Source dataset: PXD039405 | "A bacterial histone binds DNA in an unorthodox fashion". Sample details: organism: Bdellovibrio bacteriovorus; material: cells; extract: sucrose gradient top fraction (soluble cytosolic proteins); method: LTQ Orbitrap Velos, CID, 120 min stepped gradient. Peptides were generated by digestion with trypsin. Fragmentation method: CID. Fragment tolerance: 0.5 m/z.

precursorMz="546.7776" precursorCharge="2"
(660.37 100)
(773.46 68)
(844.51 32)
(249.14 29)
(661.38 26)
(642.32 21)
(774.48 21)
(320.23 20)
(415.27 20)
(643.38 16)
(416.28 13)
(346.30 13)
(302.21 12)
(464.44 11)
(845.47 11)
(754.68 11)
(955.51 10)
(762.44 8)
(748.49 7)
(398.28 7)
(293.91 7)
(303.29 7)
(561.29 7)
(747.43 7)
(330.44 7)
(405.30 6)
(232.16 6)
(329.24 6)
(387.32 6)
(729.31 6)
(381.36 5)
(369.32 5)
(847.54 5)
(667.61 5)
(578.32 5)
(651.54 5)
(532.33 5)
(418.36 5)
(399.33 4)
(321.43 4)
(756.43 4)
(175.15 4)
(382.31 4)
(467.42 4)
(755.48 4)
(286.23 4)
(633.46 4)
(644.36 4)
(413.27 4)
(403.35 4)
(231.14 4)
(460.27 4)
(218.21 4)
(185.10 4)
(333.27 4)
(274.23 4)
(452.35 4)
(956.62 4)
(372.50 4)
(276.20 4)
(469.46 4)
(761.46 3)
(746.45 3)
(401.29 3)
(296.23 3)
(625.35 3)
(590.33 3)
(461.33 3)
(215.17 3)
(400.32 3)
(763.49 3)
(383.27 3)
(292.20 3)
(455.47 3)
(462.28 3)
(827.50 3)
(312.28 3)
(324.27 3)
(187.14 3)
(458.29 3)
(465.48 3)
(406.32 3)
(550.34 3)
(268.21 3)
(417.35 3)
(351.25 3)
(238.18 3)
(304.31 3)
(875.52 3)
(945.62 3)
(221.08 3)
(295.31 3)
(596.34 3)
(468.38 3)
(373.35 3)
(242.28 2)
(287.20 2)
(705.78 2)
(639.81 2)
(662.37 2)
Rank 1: M[Oxidation]TALQVSNGR
Reliability: 99%
Modifications: oxidation on M1; Formula: C43H77N15O16S; Calculated mass: 1091.5393 Da; Protein: DUF2066 domain-containing protein (Bd2077, Q6MLD5); Location: 245-254; Species: Bdellovibrio bacteriovorus
Interpreted peaks: 175.15 [y1] | 232.16 [y2] | 346.30 [y3] | 532.33 [y5] | 660.37 [y6] | 773.46 [y7] | 844.51 [y8] | 945.62 [y9] | 249.14 [b2] | 320.23 [b3] | 561.29 [b5] | 747.43 [b7] | 215.17 [y2-17] | 329.24 [y3-17] | 756.43 [y7-17] | 827.50 [y8-17] | 464.44 [y9-18^2] | 231.14 [b2-18] | 302.21 [b3-18] | 292.20 [a3] | 405.30 [a4] | 415.27 [b4-18 or y4-18] | 642.32 [b6-18 or y6-18] | 661.38 [y6 M+1] | 774.48 [y7 M+1] | 845.47 [y8 M+1]